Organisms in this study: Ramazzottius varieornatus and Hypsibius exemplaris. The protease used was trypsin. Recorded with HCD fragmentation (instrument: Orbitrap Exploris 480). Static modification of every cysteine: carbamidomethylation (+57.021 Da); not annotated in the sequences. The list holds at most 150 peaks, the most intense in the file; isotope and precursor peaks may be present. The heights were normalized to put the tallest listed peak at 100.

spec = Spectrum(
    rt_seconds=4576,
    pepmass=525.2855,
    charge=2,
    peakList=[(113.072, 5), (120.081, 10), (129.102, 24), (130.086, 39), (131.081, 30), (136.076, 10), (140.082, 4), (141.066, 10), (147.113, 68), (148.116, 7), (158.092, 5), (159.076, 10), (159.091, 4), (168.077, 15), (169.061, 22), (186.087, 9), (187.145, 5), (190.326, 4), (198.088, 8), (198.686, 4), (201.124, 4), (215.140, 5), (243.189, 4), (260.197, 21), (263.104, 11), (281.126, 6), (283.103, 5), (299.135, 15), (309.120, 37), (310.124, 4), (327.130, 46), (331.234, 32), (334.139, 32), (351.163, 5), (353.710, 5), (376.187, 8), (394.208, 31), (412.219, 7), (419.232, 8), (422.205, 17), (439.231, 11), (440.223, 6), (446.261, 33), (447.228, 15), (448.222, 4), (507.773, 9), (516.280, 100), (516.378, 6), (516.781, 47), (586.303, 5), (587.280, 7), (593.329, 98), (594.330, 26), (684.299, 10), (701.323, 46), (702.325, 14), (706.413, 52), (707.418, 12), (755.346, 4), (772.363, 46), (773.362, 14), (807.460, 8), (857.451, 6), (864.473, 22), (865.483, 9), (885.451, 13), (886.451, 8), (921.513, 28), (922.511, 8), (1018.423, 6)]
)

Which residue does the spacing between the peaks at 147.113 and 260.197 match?
Here the gap is 113.084, a match for leucine or isoleucine (L/I) with its residue mass of 113.084.

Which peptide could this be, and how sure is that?
QGGTLFDAIK, 99%

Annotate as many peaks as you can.
147.113 is y1, 260.197 is y2, 331.234 is y3, 446.261 is y4, 593.329 is y5, 706.413 is y6, 353.710 is y6(2+), 807.460 is y7, 921.513 is y9, 186.087 is b2, 129.102 is y1-H2O, 130.086 is y1-NH3, 168.077 is b2-H2O, 169.061 is b2-NH3, 327.130 is b4-NH3, 439.231 is b5-H2O, 586.303 is b6-H2O, 587.280 is b6-NH3, 701.323 is b7-H2O, 772.363 is b8-H2O, 885.451 is b9-H2O, 158.092 is a2, 516.280 is parent-H2O(2+), 131.081 is int GT-CO, 141.066 is int GT-H2O, 159.076 is int GT, 187.145 is int TL-CO, 215.140 is int TL, 263.104 is int FD, 334.139 is int FDA, 376.187 is int LFD, 419.232 is int GTLF, 120.081 is imm. F, 148.116 is y1 M+1, 516.781 is parent-H2O(2+) M+1, 594.330 is y5 M+1, 702.325 is b7-H2O M+1, 707.418 is y6 M+1, 773.362 is b8-H2O M+1, 886.451 is b9-H2O M+1, 922.511 is y9 M+1

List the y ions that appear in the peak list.
y1, y2, y3, y4, y5, y6, y7 and y9.